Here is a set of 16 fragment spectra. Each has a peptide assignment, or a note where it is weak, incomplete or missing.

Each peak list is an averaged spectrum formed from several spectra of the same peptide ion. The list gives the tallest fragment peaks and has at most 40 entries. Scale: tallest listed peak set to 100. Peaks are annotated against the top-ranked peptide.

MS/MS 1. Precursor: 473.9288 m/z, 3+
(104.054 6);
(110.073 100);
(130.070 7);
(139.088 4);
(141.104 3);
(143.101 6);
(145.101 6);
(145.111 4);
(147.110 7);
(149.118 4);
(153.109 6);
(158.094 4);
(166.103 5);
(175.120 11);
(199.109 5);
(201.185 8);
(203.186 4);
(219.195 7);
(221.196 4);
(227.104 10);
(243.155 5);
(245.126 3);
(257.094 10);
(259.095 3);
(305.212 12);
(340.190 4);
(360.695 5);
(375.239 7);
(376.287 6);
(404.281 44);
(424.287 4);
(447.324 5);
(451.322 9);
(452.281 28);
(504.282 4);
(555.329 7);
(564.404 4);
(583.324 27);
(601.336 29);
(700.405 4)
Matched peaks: 104.054 (imm. M); 110.073 (imm. H); 158.094 (y1-NH3); 175.120 (y1); 199.109 (int. PE-CO); 227.104 (int. PE); 245.126 (y2-NH3); 305.212 (whole tag); 340.190 (int. PEL); 360.695 (b3²⁺); 375.239 (y3); 424.287 (a1); 452.281 (b1); 504.282 (y4); 555.329 (a2); 583.324 (b2); 601.336 (y5); 700.405 (y6)
Candidates, best first:
1) (itraq8)-FMHVPELSR 0.99
Modified residues: an iTRAQ 8-plex tag on the N-terminus; Molecular formula: C57[13C]7H102N17[15N]O16S

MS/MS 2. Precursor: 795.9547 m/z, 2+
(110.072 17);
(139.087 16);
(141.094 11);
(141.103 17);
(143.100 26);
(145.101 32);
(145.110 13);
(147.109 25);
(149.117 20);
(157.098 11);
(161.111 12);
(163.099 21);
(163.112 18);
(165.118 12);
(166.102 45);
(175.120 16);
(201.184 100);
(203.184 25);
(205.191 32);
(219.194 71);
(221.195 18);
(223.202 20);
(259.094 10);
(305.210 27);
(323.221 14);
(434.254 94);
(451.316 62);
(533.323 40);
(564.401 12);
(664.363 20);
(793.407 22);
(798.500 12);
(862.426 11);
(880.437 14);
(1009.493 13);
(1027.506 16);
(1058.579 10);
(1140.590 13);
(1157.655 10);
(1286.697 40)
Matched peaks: 305.210 (whole tag); 434.254 (b1); 451.316 (y1); 533.323 (b2); 564.401 (y2); 664.363 (b3); 793.407 (b4); 798.500 (y4); 862.426 (b5-H2O); 880.437 (b5); 1009.493 (b6-H2O); 1027.506 (b6); 1058.579 (y6); 1140.590 (b7); 1157.655 (y7)
Candidates, best first:
1) (itraq8)-EVMESFIK(itraq8) 0.99
Modified residues: an iTRAQ 8-plex tag on the N-terminus and an iTRAQ 8-plex tag on K8; Molecular formula: C58[13C]14H119N15[15N]2O20S

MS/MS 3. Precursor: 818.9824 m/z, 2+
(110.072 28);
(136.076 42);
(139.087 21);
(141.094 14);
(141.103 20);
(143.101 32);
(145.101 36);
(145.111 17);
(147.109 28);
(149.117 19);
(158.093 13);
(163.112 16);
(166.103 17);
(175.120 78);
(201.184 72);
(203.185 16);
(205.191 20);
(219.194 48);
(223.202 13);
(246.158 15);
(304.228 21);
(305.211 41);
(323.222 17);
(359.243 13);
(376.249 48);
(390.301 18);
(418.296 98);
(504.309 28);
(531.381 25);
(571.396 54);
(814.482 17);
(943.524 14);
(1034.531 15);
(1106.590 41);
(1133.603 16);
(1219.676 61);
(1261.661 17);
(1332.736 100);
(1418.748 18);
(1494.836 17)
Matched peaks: 136.076 (imm. Y); 158.093 (y1-NH3); 175.120 (y1); 246.158 (y2); 305.211 (whole tag); 390.301 (a1); 418.296 (b1); 531.381 (b2); 571.396 (y5); 814.482 (y7); 943.524 (y8); 1106.590 (y9); 1219.676 (y10)
Candidates, best first:
1) (itraq8)-IIYEQDLIVAR 0.99
Modified residues: an iTRAQ 8-plex tag on the N-terminus; Molecular formula: C68[13C]7H125N18[15N]O21

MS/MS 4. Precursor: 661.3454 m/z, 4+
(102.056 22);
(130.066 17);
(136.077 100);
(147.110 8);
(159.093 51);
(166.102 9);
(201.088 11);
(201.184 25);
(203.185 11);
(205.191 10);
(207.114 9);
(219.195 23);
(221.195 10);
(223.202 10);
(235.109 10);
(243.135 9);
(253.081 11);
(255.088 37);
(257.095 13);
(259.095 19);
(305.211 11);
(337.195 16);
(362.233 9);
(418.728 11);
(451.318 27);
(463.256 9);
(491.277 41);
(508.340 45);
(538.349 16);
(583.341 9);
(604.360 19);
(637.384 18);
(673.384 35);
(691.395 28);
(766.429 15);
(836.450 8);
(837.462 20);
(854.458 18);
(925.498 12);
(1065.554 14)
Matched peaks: 102.056 (imm. E); 136.077 (imm. Y); 159.093 (imm. W); 201.088 (int. AE); 207.114 (int. YA-CO); 235.109 (int. YA); 243.135 (int. EI); 259.095 (int. EE); 305.211 (whole tag); 362.233 (b1); 451.318 (y1); 491.277 (b2); 508.340 (y2); 604.360 (b3); 637.384 (y3); 673.384 (b4-H2O); 691.395 (b4); 766.429 (y4); 836.450 (b5-H2O); 837.462 (y5); 854.458 (b5); 925.498 (b6); 1065.554 (b8-H2O)
Candidates, best first:
1) (itraq8)-GEISYAASFIEWFAEEGK(itraq8) 0.99
Modified residues: an iTRAQ 8-plex tag on the N-terminus and an iTRAQ 8-plex tag on K18; Molecular formula: C109[13C]14H180N26[15N]2O36

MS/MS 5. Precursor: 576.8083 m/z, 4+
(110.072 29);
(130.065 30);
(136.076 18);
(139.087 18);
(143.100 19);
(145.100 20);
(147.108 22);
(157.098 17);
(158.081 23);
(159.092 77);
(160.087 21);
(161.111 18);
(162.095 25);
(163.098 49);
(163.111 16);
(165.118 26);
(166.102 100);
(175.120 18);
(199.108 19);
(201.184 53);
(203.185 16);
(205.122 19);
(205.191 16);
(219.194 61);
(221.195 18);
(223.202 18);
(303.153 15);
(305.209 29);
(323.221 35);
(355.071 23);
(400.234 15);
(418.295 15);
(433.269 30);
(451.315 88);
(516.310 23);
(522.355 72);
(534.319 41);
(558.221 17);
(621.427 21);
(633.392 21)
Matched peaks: 159.092 (imm. W); 305.209 (whole tag); 433.269 (b2); 451.315 (y1); 516.310 (b3-H2O); 522.355 (y2); 534.319 (b3); 621.427 (y3); 633.392 (b4)
Candidates, best first:
1) (itraq8)-GATVTTAESC(cam)TGGWVAK(itraq8) 0.90
Modified residues: an iTRAQ 8-plex tag on the N-terminus, carbamidomethylation on C10 and an iTRAQ 8-plex tag on K17; Molecular formula: C85[13C]14H162N26[15N]2O32S

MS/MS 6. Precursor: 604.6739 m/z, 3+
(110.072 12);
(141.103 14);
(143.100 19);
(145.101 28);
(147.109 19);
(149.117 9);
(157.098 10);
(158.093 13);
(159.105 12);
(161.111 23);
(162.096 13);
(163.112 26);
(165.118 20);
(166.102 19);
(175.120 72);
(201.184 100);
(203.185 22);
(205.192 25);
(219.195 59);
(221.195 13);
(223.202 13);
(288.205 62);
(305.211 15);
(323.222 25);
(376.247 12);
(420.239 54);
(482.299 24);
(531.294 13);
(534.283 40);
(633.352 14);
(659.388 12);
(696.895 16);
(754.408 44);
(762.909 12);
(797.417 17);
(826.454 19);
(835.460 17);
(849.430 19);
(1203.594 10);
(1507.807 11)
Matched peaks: 158.093 (y1-NH3); 175.120 (y1); 288.205 (y2); 305.211 (whole tag); 420.239 (b1); 482.299 (y5²⁺); 531.294 (y4); 534.283 (b2); 633.352 (b3); 696.895 (y9²⁺); 754.408 (b8-NH3²⁺); 762.909 (b8²⁺); 849.430 (b5); 1507.807 (b8-NH3)
Candidates, best first:
1) (itraq8)-DNVTDK(itraq8)NELR 0.99
Modified residues: an iTRAQ 8-plex tag on the N-terminus and an iTRAQ 8-plex tag on K6; Molecular formula: C62[13C]14H130N22[15N]2O26

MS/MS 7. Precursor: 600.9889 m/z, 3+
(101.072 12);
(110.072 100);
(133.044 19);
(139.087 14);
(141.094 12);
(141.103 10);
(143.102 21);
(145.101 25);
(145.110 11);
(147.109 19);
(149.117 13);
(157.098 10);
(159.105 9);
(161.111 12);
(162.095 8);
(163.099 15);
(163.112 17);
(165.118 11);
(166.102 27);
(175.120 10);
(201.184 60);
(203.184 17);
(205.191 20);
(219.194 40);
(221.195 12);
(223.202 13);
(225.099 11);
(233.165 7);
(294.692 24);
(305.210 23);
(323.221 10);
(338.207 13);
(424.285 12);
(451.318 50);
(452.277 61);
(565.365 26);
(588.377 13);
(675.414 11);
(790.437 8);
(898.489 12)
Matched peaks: 101.072 (imm. Q); 110.072 (imm. H); 133.044 (imm. C(cam)); 294.692 (y2²⁺); 305.210 (whole tag); 338.207 (y3²⁺); 424.285 (a1); 451.318 (y1); 452.277 (b1); 565.365 (b2); 588.377 (y2); 675.414 (y3); 790.437 (y4)
Candidates, best first:
1) (itraq8)-FIC(cam)GTQDSHK(itraq8) 0.99
Modified residues: an iTRAQ 8-plex tag on the N-terminus, carbamidomethylation on C3 and an iTRAQ 8-plex tag on K10; Molecular formula: C64[13C]14H125N21[15N]2O23S

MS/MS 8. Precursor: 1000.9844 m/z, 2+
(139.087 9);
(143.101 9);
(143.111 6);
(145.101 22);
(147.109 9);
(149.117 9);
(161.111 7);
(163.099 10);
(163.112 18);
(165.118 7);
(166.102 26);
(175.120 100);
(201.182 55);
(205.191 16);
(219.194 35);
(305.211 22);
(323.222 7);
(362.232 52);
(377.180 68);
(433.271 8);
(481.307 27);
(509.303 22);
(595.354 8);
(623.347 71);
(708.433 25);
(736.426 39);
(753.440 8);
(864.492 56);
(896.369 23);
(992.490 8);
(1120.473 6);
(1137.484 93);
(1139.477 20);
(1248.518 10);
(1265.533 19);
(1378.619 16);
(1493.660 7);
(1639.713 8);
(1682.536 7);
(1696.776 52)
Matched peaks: 175.120 (y1); 305.211 (whole tag); 362.232 (b1); 377.180 (y3); 481.307 (a2); 509.303 (b2); 595.354 (a3); 623.347 (b3); 708.433 (a4); 736.426 (b4); 864.492 (b5); 896.369 (y8); 992.490 (precursor-NH3²⁺); 1120.473 (y11-NH3); 1137.484 (y11); 1248.518 (y12-NH3); 1265.533 (y12); 1378.619 (y13); 1639.713 (y15)
Candidates, best first:
1) (itraq8)-GFNIQPGSPYSGDSDR 0.99
Modified residues: an iTRAQ 8-plex tag on the N-terminus; Molecular formula: C79[13C]7H129N24[15N]O30

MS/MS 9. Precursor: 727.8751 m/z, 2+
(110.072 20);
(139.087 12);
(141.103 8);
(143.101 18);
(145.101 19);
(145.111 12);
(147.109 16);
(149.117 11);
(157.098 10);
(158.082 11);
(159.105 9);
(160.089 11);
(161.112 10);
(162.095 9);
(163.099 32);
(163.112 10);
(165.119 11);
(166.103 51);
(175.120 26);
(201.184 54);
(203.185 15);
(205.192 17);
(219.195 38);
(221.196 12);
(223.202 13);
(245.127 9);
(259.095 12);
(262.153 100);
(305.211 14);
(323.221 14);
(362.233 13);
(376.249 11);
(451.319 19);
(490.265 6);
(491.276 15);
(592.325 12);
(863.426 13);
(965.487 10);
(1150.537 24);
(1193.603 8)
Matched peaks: 175.120 (y1); 245.127 (y2-NH3); 262.153 (y2); 305.211 (whole tag); 362.233 (b1); 490.265 (y4); 491.276 (b2); 592.325 (b3); 863.426 (y7); 965.487 (b6); 1193.603 (b8)
Candidates, best first:
1) (itraq8)-GETPFEIN(deam)SR 0.99
Modified residues: an iTRAQ 8-plex tag on the N-terminus and deamidation on N8; Molecular formula: C56[13C]7H99N16[15N]O22

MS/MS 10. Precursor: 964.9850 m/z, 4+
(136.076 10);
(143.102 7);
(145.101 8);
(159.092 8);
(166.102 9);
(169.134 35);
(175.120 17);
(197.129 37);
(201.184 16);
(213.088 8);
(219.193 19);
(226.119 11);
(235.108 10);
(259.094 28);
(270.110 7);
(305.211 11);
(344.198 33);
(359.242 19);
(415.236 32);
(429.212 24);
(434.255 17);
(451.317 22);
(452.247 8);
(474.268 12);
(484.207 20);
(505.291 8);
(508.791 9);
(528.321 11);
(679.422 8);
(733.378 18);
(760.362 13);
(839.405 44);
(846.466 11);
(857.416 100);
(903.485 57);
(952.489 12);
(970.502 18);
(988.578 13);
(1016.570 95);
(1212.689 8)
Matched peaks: 175.120 (y1); 270.110 (int. PDG); 305.211 (whole tag); 344.198 (int. PVF); 359.242 (y3); 415.236 (int. PVFA); 429.212 (y8²⁺); 474.268 (y4); 484.207 (int. PDGVD); 528.321 (int. PVFAI); 760.362 (y7); 839.405 (y8-H2O); 857.416 (y8); 952.489 (y9-H2O); 970.502 (y9)
Candidates, best first:
1) (itraq8)-E(pyro)AN(deam)NLGIPVFAIVDTNSDPDGVDFVIPGNDDAIR 0.25
2) (itraq8)-E(pyro)ANN(deam)LGIPVFAIVDTNSDPDGVDFVIPGNDDAIR 0.20
3) (itraq8)-E(pyro)ANNLGIPVFAIVDTN(deam)SDPDGVDFVIPGNDDAIR 0.15
Localization is not certain.

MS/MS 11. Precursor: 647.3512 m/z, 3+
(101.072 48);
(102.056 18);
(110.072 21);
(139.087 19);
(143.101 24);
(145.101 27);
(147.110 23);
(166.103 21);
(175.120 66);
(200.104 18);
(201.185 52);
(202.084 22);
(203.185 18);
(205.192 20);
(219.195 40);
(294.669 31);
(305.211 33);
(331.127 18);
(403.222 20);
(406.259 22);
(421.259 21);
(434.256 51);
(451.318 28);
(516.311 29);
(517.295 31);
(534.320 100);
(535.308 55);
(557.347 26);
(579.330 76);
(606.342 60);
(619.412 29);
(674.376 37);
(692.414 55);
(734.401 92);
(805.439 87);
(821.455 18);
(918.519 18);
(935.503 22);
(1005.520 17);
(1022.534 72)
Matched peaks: 101.072 (imm. Q); 102.056 (imm. E); 175.120 (y1); 200.104 (int. AQ); 202.084 (int. SN); 305.211 (whole tag); 331.127 (int. SNE); 406.259 (a1); 434.256 (b1); 517.295 (b2-H2O); 535.308 (b2); 579.330 (y5); 606.342 (b3); 692.414 (y6); 734.401 (b4); 805.439 (b5); 821.455 (y7); 918.519 (b6); 935.503 (y8); 1022.534 (y9)
Candidates, best first:
1) (itraq8)-ETAQAISNELGFTVR 0.99
Modified residues: an iTRAQ 8-plex tag on the N-terminus; Molecular formula: C77[13C]7H138N23[15N]O28

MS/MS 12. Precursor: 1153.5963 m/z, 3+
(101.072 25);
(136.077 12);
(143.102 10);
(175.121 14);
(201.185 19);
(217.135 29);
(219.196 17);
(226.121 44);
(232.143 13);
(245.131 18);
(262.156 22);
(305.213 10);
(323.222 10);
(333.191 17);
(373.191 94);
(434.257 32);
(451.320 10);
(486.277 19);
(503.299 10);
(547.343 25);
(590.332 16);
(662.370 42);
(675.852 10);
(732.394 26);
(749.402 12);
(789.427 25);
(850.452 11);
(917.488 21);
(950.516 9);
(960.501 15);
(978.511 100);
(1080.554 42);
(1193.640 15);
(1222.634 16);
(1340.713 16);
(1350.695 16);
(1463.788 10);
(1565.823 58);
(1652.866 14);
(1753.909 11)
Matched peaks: 101.072 (imm. Q); 136.077 (imm. Y); 175.121 (y1); 217.135 (int. PF-CO); 226.121 (int. QP); 232.143 (y2); 245.131 (int. PF); 305.213 (whole tag); 333.191 (y3); 373.191 (int. QPF); 434.257 (b1); 486.277 (y5-NH3); 503.299 (y5); 547.343 (b2); 590.332 (y6); 662.370 (b3); 749.402 (b4); 789.427 (y8); 850.452 (b5); 917.488 (y9); 950.516 (a6); 960.501 (b6-H2O); 978.511 (b6); 1080.554 (y10); 1193.640 (y11); 1222.634 (b8); 1340.713 (y12); 1350.695 (b9); 1463.788 (b10); 1565.823 (y14); 1652.866 (y15); 1753.909 (y16)
Candidates, best first:
1) (itraq8)-ELN(deam)STQPFQLLETSPQFIYQAQSGLTGR 0.99
Modified residues: an iTRAQ 8-plex tag on the N-terminus and deamidation on N3; Molecular formula: C147[13C]7H240N39[15N]O50

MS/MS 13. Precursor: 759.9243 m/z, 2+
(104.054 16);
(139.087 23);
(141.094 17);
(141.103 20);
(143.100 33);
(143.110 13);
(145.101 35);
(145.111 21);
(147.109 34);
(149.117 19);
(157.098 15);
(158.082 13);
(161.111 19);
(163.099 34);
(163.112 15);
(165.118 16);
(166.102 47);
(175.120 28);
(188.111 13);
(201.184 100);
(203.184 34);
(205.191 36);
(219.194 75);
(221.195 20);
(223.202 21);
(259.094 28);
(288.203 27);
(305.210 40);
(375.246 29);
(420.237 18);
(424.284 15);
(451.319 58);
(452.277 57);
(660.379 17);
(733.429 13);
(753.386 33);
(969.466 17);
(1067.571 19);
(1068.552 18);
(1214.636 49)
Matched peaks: 305.210 (whole tag); 424.284 (a1); 451.319 (y1); 452.277 (b1); 753.386 (b3); 969.466 (b5); 1067.571 (y6); 1068.552 (b6)
Candidates, best first:
1) (itraq8)-FWDESVK(itraq8) 0.98
Modified residues: an iTRAQ 8-plex tag on the N-terminus and an iTRAQ 8-plex tag on K7; Molecular formula: C57[13C]14H107N15[15N]2O19

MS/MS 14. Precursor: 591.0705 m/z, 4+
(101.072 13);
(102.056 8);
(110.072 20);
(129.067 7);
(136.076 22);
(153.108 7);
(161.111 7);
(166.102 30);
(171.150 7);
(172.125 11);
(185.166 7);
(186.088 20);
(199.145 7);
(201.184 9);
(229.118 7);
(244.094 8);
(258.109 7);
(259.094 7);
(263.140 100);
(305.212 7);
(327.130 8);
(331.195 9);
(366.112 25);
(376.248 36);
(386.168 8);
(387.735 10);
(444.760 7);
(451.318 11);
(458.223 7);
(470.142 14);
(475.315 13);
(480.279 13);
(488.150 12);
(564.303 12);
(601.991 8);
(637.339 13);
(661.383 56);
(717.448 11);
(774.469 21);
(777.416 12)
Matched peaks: 101.072 (imm. Q); 102.056 (imm. E); 263.140 (y2); 305.212 (whole tag); 376.248 (b1); 386.168 (int. AGQE); 458.223 (int. LDQT); 475.315 (b2); 661.383 (b4); 774.469 (b5)
Candidates, best first:
1) (itraq8)-AVDAINAGQEAVVVLDQTPF 0.90
Modified residues: an iTRAQ 8-plex tag on the N-terminus; Molecular formula: C98[13C]7H169N26[15N]O34

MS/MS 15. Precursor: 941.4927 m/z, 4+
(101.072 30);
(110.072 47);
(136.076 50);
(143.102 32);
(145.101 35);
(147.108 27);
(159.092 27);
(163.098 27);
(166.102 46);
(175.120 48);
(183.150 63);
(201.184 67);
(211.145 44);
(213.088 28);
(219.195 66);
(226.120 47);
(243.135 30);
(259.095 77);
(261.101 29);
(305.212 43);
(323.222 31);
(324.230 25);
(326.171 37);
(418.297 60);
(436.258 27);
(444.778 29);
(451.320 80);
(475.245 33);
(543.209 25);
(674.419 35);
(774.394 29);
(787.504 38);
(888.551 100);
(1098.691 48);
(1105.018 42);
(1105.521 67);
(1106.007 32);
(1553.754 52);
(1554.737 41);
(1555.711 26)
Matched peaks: 101.072 (imm. Q); 110.072 (imm. H); 159.092 (imm. W); 175.120 (y1); 305.212 (whole tag); 324.230 (int. PIL); 326.171 (int. DLP); 418.297 (b1); 475.245 (y3); 543.209 (int. PQSDD); 674.419 (b3); 774.394 (y6); 787.504 (b4); 888.551 (b5); 1098.691 (b7); 1105.018 (y19²⁺); 1105.521 (y19²⁺+i); 1106.007 (y19²⁺+2i); 1553.754 (y13); 1554.737 (y13+i)
Candidates, best first:
1) (itraq8)-IQQLTPILETLPQSDDLPHSEETVALDNWR 0.90
Modified residues: an iTRAQ 8-plex tag on the N-terminus; Molecular formula: C159[13C]7H264N43[15N]O55

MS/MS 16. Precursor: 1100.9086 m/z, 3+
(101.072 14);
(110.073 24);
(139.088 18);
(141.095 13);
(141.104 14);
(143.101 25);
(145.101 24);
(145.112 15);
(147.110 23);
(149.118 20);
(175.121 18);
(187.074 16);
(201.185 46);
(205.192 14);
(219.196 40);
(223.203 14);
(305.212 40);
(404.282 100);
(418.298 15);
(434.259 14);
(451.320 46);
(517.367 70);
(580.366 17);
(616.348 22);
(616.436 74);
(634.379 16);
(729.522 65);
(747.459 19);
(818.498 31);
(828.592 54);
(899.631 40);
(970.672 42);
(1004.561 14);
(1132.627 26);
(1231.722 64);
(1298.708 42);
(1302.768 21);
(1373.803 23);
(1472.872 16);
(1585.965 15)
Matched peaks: 101.072 (imm. Q); 175.121 (y1); 305.212 (whole tag); 434.259 (b1); 634.379 (b3); 747.459 (b4); 818.498 (b5); 1004.561 (b7); 1132.627 (b8); 1298.708 (y11)
Candidates, best first:
1) (itraq8)-ESILAGEQVLAGAGDDATPTLLLQAEEER 0.90
Modified residues: an iTRAQ 8-plex tag on the N-terminus; Molecular formula: C134[13C]7H234N37[15N]O52

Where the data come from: The material is from Escherichia coli. The peptide ions were fragmented by HCD.